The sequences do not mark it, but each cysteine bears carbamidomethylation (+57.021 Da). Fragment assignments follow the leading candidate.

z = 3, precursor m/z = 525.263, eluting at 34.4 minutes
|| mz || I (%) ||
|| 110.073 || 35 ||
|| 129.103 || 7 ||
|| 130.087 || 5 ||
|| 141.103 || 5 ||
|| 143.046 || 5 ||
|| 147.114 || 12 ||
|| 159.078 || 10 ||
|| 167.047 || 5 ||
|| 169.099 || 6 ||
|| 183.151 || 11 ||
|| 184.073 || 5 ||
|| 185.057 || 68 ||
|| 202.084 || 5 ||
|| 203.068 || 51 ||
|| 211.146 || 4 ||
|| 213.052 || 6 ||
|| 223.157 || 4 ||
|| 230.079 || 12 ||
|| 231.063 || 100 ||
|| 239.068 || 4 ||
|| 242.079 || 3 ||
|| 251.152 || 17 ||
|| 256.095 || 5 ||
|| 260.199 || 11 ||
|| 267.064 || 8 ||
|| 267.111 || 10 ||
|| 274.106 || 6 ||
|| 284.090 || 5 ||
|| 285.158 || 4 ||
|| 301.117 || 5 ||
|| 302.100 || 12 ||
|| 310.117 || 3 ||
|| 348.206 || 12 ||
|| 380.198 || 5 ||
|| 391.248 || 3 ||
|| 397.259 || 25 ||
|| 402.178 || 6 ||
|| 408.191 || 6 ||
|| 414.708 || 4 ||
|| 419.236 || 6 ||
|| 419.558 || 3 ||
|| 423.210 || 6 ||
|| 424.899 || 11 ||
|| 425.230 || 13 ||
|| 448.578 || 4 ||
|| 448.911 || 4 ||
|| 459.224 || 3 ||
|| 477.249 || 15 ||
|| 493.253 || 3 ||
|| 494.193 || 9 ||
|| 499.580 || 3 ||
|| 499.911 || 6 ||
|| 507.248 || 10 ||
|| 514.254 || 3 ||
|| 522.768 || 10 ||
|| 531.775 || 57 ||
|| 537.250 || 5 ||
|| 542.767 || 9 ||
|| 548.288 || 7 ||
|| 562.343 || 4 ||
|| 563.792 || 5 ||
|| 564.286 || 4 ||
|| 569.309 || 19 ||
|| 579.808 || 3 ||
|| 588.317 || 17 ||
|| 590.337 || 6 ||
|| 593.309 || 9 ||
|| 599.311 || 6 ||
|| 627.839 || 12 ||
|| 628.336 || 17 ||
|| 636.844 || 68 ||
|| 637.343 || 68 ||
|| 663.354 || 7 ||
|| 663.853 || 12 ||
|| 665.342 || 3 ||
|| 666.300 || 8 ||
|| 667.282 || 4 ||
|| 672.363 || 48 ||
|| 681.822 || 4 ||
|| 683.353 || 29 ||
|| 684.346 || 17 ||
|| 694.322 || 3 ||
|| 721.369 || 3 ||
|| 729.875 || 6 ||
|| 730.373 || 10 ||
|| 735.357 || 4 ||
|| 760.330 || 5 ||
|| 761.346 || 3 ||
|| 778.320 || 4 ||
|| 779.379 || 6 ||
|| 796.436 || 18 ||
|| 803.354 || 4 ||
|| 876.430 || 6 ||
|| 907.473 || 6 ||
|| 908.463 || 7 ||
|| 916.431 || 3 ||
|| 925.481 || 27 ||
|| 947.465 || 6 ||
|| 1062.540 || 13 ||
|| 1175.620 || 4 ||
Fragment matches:
| m/z | ion |
|---|---|
| 110.073 | imm. H |
| 129.103 | y1-H2O |
| 130.087 | y1-NH3 |
| 141.103 | AP-CO internal |
| 147.114 | y1 |
| 169.099 | AP internal |
| 183.151 | PL-CO internal |
| 203.068 | a2 |
| 211.146 | PL internal |
| 213.052 | b2-H2O |
| 223.157 | LH-CO internal |
| 231.063 | b2 |
| 251.152 | LH internal |
| 260.199 | y2 |
| 267.111 | HE internal |
| 274.106 | a3 |
| 284.090 | b3-H2O |
| 285.158 | y5^2 |
| 302.100 | b3 |
| 310.117 | GDH internal |
| 348.206 | PLH internal |
| 380.198 | LHE internal |
| 397.259 | y3 |
| 424.899 | y11^3 |
| 425.230 | y11^3 M+1 |
| 448.578 | y12^3 |
| 448.911 | y12^3 M+1 |
| 477.249 | PLHE internal |
| 522.768 | y9-H2O^2 |
| 531.775 | y9^2 |
| 569.309 | y5 |
| 579.808 | y10-NH3^2 |
| 588.317 | y10^2 |
| 590.337 | PLHEI internal |
| 627.839 | y11-H2O^2 |
| 628.336 | y11-NH3^2 |
| 636.844 | y11^2 |
| 637.343 | y11^2 M+1 |
| 663.354 | y12-H2O^2 |
| 663.853 | y12-NH3^2 |
| 665.342 | y6-H2O |
| 672.363 | y12^2 |
| 683.353 | y6 |
| 721.369 | y13-NH3^2 |
| 729.875 | y13^2 |
| 730.373 | y13^2 M+1 |
| 760.330 | b7-H2O |
| 796.436 | y7 |
| 907.473 | y8-H2O |
| 908.463 | y8-NH3 |
| 925.481 | y8 |
| 1062.540 | y9 |
| 1175.620 | y10 |
First choice: N(deam)DAPLHEINGDHLK
Chance of being right: 0.99
Modified residues: deamidation on N1
Protein's organism: Homo sapiens
Neutral mass: 1572.767 Da

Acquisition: Sampled organism(s): Homo sapiens. Proteins were proteolysed with trypsin. How were the ions fragmented? By HCD.